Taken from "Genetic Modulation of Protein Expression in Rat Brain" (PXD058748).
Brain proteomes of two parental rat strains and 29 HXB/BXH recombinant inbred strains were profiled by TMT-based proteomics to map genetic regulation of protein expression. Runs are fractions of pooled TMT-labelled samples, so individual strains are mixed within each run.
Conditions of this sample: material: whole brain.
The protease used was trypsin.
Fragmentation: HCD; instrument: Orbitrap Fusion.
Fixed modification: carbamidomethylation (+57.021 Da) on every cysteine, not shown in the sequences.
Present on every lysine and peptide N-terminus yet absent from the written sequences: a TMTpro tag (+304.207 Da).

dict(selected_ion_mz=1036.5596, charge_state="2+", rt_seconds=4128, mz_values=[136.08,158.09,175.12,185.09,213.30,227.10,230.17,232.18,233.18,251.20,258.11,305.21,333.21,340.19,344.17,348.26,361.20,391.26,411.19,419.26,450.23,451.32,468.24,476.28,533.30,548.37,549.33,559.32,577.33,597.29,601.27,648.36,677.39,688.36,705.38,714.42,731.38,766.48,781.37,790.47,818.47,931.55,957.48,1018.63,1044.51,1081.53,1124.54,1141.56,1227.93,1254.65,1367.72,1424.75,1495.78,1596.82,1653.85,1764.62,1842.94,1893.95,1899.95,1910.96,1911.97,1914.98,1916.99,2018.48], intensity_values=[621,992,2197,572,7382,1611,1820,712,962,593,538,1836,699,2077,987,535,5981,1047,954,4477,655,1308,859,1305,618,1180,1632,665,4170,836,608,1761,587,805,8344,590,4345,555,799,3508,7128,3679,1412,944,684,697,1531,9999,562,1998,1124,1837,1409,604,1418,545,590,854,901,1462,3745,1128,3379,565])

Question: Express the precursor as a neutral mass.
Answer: The expression (m/z − 1.00728) × 2 evaluates to 2071.105 Da.

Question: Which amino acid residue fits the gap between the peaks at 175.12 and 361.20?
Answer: The distance between the peaks is 186.08, which fits the residue mass of tryptophan (W), 186.08.

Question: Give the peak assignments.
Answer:
mz,ion
158.09,y1-17
175.12,y1
185.09,int(PS)
227.10,int(PE)
258.11,int(QE)
305.21,intact tag
340.19,int(PEL)
344.17,y2-17
361.20,y2
391.26,a1
411.19,int(PSPE)
419.26,b1
468.24,int(PELQ)
476.28,b2
549.33,a3
559.32,b3-18
577.33,b3
597.29,int(PELQE)
601.27,y4-17
648.36,b4
677.39,a5
688.36,b5-17
705.38,b5
731.38,y5
790.47,a6
818.47,b6
931.55,b7
957.48,y7
1044.51,y8
1124.54,y9-17
1141.56,y9
1254.65,y10
1367.72,y11
1424.75,y12
1495.78,y13
1596.82,y14
1653.85,y15

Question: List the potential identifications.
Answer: NGTAGLIPSPELQEWR, very high

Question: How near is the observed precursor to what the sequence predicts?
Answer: The m/z should be 1036.5584 in theory, so the error is +1.1 ppm.

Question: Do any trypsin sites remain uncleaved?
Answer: Missed cleavages: none.

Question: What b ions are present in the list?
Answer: b1, b2, b3, b4, b5, b6 and b7.